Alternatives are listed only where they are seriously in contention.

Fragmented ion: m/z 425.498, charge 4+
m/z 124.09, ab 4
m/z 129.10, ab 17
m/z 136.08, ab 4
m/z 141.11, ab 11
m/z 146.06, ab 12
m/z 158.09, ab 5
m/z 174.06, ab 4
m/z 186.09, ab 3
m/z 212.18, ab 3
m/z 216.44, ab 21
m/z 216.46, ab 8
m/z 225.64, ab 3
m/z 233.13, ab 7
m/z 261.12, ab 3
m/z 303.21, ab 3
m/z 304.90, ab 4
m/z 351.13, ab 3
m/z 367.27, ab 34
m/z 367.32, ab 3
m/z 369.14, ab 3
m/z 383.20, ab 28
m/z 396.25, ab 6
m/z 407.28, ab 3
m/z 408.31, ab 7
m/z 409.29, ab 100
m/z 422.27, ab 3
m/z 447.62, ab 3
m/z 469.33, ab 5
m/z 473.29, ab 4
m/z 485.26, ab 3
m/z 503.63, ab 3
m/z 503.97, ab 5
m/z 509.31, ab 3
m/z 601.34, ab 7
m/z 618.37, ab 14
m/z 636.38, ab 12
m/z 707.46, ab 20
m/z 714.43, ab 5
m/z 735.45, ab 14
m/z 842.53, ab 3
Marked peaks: 473.29: y4 | 601.34: y5 +Q | 714.43: y6 +L | 842.53: y7 +K | 447.62: y11 3+ | 509.31: y13 3+ +NA | 174.06: b1 +[Acetyl]-M | 158.09: y1-NH3 | 146.06: a1
Top hit: [Acetyl]-MNAEKLKKLQAQVR - 0.90
Modified residues: acetylation on the N-terminus | Calculated monoisotopic mass: 1697.9611 Da | Share of listed intensity explained: 12% | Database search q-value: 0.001 | Precursor neutral mass: 1697.963 Da | Order not shown by the fragments: N2-A3, E4-K7, A11-R14

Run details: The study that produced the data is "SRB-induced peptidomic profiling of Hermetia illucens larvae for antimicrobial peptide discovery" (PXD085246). The specimen is from Hermetia illucens. Conditions of this sample: material: whole larvae; time: fifth-instar larvae, 24 h after challenge; treatment: untreated control; extract: 8 M urea lysate, ultrafiltration filtrate (peptides). No digest: the peptides were measured without adding a protease. MS instrument: Q Exactive HF-X | fragmentation: HCD.